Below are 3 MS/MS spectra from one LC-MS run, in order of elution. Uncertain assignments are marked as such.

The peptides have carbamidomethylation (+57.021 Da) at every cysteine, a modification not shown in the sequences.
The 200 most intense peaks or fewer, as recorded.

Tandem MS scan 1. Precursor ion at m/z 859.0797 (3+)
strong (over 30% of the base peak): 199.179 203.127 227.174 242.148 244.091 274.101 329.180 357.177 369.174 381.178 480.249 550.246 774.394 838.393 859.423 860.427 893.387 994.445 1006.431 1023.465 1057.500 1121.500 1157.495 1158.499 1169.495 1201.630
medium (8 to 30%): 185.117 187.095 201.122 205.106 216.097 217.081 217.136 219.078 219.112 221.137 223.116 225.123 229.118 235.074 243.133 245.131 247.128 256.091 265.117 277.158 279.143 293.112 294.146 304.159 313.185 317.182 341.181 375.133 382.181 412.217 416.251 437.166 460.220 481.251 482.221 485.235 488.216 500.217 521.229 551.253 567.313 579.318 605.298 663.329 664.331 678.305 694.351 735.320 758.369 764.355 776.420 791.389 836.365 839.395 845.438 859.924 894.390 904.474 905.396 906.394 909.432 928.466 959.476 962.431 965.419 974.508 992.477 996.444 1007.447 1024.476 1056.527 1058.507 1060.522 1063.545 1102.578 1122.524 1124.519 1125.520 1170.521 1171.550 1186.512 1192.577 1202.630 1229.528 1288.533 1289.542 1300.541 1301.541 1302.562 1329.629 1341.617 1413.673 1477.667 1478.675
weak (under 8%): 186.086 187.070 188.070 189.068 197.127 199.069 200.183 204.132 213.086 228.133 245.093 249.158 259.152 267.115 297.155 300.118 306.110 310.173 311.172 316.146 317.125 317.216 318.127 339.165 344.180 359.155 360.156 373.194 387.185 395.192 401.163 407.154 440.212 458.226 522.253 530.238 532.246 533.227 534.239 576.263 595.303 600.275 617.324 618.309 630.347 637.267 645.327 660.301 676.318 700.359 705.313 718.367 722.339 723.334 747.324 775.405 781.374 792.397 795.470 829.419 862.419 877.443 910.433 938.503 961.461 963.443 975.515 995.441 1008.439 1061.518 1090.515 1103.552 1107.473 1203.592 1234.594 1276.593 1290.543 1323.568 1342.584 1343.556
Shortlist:
- LISGEYIGALAM(ox)SETNAGSDVVSM(ox)K (99%)
Chemical formula: C108H179N27O41S2; Precursor mass error: -0.8 ppm
Peak assignments: a2 at 199.179; a2 isotope at 200.183; AGS internal at 216.097; b2 at 227.174; SGE-H2O internal at 256.091; SGE internal at 274.101; y2 at 294.146; SET-H2O internal at 300.118; AM(ox)S internal at 306.110; GALA internal at 313.185; y3-CH4SO at 317.182; SET internal at 318.127; y6-NH3(2+) at 339.165; GSDV internal at 359.155; y3 at 381.178; y3 isotope at 382.181; ISGE internal at 387.185; y4-CH4SO at 416.251; SGEY internal at 437.166; y4 at 480.249; y4 isotope at 481.251; y5 at 579.318; b6-H2O at 645.327; b6 at 663.329; b6 isotope at 664.331; y6-H2O at 676.318; y6 at 694.351; y14-H2O(2+) at 735.320; y7-NH3 at 764.355; y8-CH4SO at 774.394; b7 at 776.420; y7 at 781.374; y16(2+) at 836.365; y8 at 838.393; y8 isotope at 839.395; b9 at 904.474; y9 at 909.432; y9 isotope at 910.433; y10-CH4SO at 959.476; y10-NH3 at 1006.431; y10 at 1023.465; y10 isotope at 1024.476; y11-CH4SO at 1060.522; y11-CH4SO isotope at 1061.518; y11-NH3 at 1107.473; y22-H2O(2+) at 1122.524; y11 at 1124.519; y11 isotope at 1125.520; y13-CH4SO at 1276.593; y13-NH3 at 1323.568
Likely co-fragmented peptide: LQNEIEDLM(ox)VDVER, charge 2, m/z 859.92; its peaks: b2 at 242.148; y2 at 304.159; b4 at 485.235; y5 at 617.324; y7 at 877.443; y9 at 1121.500; y10 at 1234.594; y12 at 1477.667

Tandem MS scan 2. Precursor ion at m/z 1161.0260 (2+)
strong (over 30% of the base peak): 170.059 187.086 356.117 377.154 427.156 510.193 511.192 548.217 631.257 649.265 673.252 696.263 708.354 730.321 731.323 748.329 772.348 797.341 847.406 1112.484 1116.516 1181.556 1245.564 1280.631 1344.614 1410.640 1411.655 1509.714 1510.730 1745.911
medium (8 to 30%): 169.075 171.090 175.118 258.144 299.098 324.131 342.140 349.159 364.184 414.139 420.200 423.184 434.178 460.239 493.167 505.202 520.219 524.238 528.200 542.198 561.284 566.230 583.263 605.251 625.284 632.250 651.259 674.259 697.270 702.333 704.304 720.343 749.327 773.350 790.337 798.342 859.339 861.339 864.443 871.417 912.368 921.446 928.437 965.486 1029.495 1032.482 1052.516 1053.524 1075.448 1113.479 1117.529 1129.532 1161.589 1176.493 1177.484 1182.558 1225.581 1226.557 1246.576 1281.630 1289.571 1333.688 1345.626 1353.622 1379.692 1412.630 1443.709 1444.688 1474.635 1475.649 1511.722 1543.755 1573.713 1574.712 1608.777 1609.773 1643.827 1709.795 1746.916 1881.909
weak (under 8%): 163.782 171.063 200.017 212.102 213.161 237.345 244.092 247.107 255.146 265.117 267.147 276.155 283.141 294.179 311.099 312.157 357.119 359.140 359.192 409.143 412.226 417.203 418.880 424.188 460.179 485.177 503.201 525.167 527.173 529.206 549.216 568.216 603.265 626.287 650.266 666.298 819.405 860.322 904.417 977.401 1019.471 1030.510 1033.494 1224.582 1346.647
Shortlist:
- (pyro)-QQHGNTVVGQITVDM(ox)MYGGMR (55%)
- (pyro)-QQHGNTVVGQITVDMM(ox)YGGMR (40%)
The peaks do not settle the modification site.
Peak assignments (top candidate): y1 at 175.118; a2 at 212.102; a3 at 349.159; b3-H2O at 359.140; b3 at 377.154; y4 at 420.200; b4 at 434.178; b5 at 548.217; b5 isotope at 549.216; y5-NH3 at 566.230; y5 at 583.263; b6-H2O at 631.257; b6-NH3 at 632.250; b6 at 649.265; b6 isotope at 650.266; a7 at 720.343; b7-H2O at 730.321; b7-H2O isotope at 731.323; b7 at 748.329; b7 isotope at 749.327; y7-CH4SO at 797.341; y7-CH4SO isotope at 798.342; a8 at 819.405; b8 at 847.406; y7 at 861.339; b9 at 904.417; y8-CH4SO at 912.368; b10 at 1032.482; b10 isotope at 1033.494; y9 at 1075.448; y10-CH4SO at 1112.484; y10-CH4SO isotope at 1113.479; y10 at 1176.493; y11 at 1289.571; y12-CH4SO at 1353.622; y13-CH4SO at 1410.640; y13-CH4SO isotope at 1411.655; y13 at 1474.635; y13 isotope at 1475.649; y14-CH4SO at 1509.714; y14-CH4SO isotope at 1510.730; y14-CH4SO 2nd isotope at 1511.722; y14 at 1573.713; y14 isotope at 1574.712; y15-CH4SO at 1608.777; y15-CH4SO isotope at 1609.773

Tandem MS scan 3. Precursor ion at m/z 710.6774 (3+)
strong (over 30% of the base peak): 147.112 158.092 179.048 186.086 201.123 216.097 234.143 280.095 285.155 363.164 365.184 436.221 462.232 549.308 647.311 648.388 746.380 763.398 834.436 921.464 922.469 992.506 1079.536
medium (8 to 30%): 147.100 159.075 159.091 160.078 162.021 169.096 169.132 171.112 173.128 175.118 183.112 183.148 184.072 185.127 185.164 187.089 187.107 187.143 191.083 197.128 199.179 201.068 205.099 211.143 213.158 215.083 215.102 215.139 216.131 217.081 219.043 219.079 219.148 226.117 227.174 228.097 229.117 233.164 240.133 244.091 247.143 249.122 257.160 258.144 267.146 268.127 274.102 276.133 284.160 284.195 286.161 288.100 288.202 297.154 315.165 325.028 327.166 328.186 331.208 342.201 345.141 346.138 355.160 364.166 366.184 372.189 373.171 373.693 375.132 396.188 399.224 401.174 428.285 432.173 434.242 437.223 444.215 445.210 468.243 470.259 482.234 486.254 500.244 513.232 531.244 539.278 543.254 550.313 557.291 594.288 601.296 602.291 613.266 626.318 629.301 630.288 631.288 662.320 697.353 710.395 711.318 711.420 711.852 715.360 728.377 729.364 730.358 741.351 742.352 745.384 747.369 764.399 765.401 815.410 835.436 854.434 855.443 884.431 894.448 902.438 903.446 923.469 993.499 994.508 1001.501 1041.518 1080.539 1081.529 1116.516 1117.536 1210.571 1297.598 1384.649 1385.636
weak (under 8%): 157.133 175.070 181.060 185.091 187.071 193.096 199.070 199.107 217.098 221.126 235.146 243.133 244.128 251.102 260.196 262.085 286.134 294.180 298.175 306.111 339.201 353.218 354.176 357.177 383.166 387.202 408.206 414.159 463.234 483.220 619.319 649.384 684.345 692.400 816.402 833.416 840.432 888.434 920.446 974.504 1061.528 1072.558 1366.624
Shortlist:
- NAVSQFVSSMSASADVLAMSK (99%)
Chemical formula: C89H148N24O32S2; Precursor mass error: -1.4 ppm
Peak assignments: y1 at 147.112; LA-CO internal at 157.133; a2 at 158.092; SA internal at 159.075; SA internal isotope at 160.078; VS-H2O internal at 169.096; AV internal at 171.112; SS internal at 175.070; LA internal at 185.127; VL-CO internal at 185.164; b2 at 186.086; AD internal at 187.071; b2 isotope at 187.089; VS internal at 187.107; SM-CO internal at 191.083; SM-H2O internal at 201.068; VL internal at 213.158; DV internal at 215.102; SQ internal at 216.097; y2-H2O at 216.131; SQ internal isotope at 217.098; SM internal at 219.079; FV-CO internal at 219.148; y2 at 234.143; y2 isotope at 235.146; AVS-H2O internal at 240.133; FV internal at 247.143; a3 at 257.160; AVS internal at 258.144; b3-H2O at 267.146; b3-NH3 at 268.127; SAD internal at 274.102; QF internal at 276.133; VLA internal at 284.195; b3 at 285.155; SSM-H2O internal at 288.100; VSQ-H2O internal at 297.154; SSM internal at 306.111; VSQ internal at 315.165; DVL internal at 328.186; ASAD internal at 345.141; b4-H2O at 354.176; b4-NH3 at 355.160; SQF internal at 363.164; SQF internal isotope at 364.166; y3 at 365.184; y3 isotope at 366.184; b4 at 372.189; SADV internal at 373.171; y7-NH3(2+) at 373.693; ADVL internal at 399.224; y4 at 436.221; y4 isotope at 437.223; VSQF internal at 462.232; VSQF internal isotope at 463.234; b5-H2O at 482.234; b5-NH3 at 483.220; b5 at 500.244; y5 at 549.308; y5 isotope at 550.313; a6 at 619.319; b6-H2O at 629.301; b6-NH3 at 630.288; b6-NH3 isotope at 631.288; b6 at 647.311; b7-H2O at 728.377; y7-H2O at 745.384; b7 at 746.380; y7 at 763.398; y7 isotope at 764.399; y7 2nd isotope at 765.401; b8 at 833.416; y8 at 834.436; y8 isotope at 835.436; b9-H2O at 902.438; b9-H2O isotope at 903.446; b9 at 920.446; y9 at 921.464; y9 isotope at 922.469; y9 2nd isotope at 923.469; y10 at 992.506; y11-H2O at 1061.528; y11 at 1079.536; y11 isotope at 1080.539; y12 at 1210.571; y13 at 1297.598; y14-H2O at 1366.624; y14 at 1384.649

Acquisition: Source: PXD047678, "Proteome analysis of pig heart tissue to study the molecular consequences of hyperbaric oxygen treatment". Material from Sus scrofa domesticus was analysed. Heart tissue minced, Triton X-100 extraction into pellet (myofilaments) and supernatant, SDS solubilisation, FASP digestion, C18/SCX stage-tip fractionation; nanoLC-MS/MS on Q Exactive, C18 column, data-dependent acquisition, positive mode. The protein sample was treated with trypsin for digestion. Spectra were acquired by HCD fragmentation; the instrument was Q Exactive.